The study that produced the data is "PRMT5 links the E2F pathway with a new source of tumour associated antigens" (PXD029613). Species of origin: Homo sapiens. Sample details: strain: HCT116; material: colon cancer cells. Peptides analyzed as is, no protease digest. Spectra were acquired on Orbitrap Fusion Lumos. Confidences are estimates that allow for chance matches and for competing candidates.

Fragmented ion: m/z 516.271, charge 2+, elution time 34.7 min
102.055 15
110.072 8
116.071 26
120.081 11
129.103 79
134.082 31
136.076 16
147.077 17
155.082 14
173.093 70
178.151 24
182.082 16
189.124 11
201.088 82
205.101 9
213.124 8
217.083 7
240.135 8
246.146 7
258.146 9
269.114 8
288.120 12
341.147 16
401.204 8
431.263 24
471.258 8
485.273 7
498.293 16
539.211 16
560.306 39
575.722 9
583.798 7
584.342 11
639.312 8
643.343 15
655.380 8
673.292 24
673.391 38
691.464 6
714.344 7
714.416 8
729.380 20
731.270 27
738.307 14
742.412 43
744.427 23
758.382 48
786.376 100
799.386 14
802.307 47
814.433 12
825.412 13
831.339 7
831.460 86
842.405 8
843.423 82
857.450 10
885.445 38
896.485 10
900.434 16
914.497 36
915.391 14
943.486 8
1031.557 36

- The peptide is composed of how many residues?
  A total of 10 residues.

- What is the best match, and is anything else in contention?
  AESALEKNVA
How sure: 99%
Also possible: none

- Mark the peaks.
  y2 +VA at 189.124, y4 +KN at 431.263, y5 +E at 560.306, y6 +L at 673.391, y7 +A at 744.427, y8 +S at 831.460, b2 +AE at 201.088, b3 +S at 288.120, b7 at 729.380, b8 +N at 843.423, y6-18 at 655.380, y8-17 at 814.433, b4-18 at 341.147, b8-18 at 825.412, a2 at 173.093, int ESAL at 401.204, int EKNV at 471.258, int LEKN at 485.273, E immonium at 102.055

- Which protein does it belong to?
  RILP-like protein 1 (RILPL1, Q5EBL4), residues 11 to 20.

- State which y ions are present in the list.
  y2, y4, y5, y6, y7 and y8.

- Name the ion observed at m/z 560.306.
  It is y5 at m/z 560.306: the last 5 residues (EKNVA), charge 1+.

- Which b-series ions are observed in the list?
  b2, b3, b7 and b8.